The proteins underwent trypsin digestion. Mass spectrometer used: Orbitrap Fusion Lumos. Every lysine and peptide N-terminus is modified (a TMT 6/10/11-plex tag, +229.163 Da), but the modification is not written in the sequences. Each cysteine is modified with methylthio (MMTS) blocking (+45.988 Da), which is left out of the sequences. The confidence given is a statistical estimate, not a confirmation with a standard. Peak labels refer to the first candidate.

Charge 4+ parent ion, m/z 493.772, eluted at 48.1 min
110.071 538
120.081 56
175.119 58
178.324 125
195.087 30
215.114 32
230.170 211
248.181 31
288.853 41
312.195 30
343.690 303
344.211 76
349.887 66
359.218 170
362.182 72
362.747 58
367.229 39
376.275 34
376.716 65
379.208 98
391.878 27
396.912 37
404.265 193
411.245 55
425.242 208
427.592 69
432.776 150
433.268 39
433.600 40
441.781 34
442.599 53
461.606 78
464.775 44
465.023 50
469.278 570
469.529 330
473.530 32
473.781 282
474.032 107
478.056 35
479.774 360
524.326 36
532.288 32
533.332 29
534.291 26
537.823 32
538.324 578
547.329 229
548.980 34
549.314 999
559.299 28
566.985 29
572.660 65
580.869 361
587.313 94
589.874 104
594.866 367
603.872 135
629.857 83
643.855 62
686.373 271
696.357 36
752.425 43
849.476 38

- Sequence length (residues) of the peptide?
  The peptide has 13 residues.

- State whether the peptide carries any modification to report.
  Yes, the peptide carries phosphorylation on T3.

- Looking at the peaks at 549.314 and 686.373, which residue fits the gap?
  The residue mass of histidine (H) is 137.059, which matches the gap of 137.059.

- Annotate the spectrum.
  175.119 (y1); 379.208 (y3); 549.314 (y5); 686.373 (y6); 343.690 (y6²⁺); 534.291 (y10²⁺); 367.229 (b1); 362.747 (b2²⁺); 587.313 (b6²⁺); 391.878 (b6³⁺); 643.855 (b7²⁺); 215.114 (y2-NH3); 362.182 (y3-NH3); 532.288 (y5-NH3); 404.265 (b3-H3PO4²⁺); 432.776 (b4-H3PO4²⁺); 538.324 (b6-H3PO4²⁺); 594.866 (b7-H3PO4²⁺); 469.278 (precursor-H3PO4⁴⁺); 195.087 (internal HG); 110.071 (imm. H); 120.081 (imm. F); 230.170 (cleaved tag); 469.529 (precursor-H3PO4⁴⁺+i)

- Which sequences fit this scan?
  HKT[Phospho]GPNLHGLFGR, 0.99

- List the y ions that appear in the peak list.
  y1, y3, y5, y6 and y10.

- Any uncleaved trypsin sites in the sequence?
  1 in total, after K2.